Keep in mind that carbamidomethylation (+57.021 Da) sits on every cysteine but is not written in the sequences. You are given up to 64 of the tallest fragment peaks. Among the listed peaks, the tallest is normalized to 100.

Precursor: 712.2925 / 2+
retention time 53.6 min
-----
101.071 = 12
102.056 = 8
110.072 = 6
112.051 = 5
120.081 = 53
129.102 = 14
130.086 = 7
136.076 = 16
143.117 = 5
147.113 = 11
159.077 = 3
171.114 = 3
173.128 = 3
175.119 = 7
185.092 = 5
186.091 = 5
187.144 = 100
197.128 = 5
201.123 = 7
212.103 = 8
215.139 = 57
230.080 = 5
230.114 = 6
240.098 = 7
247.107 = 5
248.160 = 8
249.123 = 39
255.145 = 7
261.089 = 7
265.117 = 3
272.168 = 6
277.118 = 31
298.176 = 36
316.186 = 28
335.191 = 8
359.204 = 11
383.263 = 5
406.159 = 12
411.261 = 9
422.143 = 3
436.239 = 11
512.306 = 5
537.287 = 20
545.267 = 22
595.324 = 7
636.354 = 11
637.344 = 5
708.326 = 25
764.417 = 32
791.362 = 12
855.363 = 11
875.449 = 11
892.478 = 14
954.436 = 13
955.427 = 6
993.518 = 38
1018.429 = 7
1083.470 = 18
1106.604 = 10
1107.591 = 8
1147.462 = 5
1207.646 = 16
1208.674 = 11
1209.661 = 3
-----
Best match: FEEYM[+15.9949]YGESPR
Conf.: 99%
Modifications: oxidation on M5
Calculated mass: 1422.5762 Da
Precursor error: -4.0 ppm
Cleavages seen: 8 of 10
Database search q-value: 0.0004
Protein match: Sedoheptulose-1,7-bisphosphatase, chloroplastic (D9Q98_005810, A0A9D4Z0Y1)
Location: 368-378
Organism: Chlorella vulgaris
Neutral mass: 1422.570 Da
Residues whose order the peaks leave open: F1-E2, G7-E8
Explained peaks: 102.056: imm E | 120.081: imm F | 136.076: imm Y | 175.119: y_1 | 249.123: a_2 | 255.145: y_2-NH3 | 272.168: y_2 | 277.118: b_2 | 359.204: y_3 | 406.159: b_3 | 545.267: y_5 | 708.326: y_6 | 791.362: y_7-CH4SO | 855.363: y_7 | 1018.429: y_8 | 1083.470: y_9-CH4SO | 1147.462: y_9

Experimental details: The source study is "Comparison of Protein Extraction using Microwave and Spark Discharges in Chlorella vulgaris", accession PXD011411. The material is from Chlorella vulgaris. Sample conditions: material: whole cells; treatment: spark discharge; extract: pellet; time: directly processed. The sample was digested using trypsin. The instrument in this experiment was Q Exactive; ions were fragmented by HCD.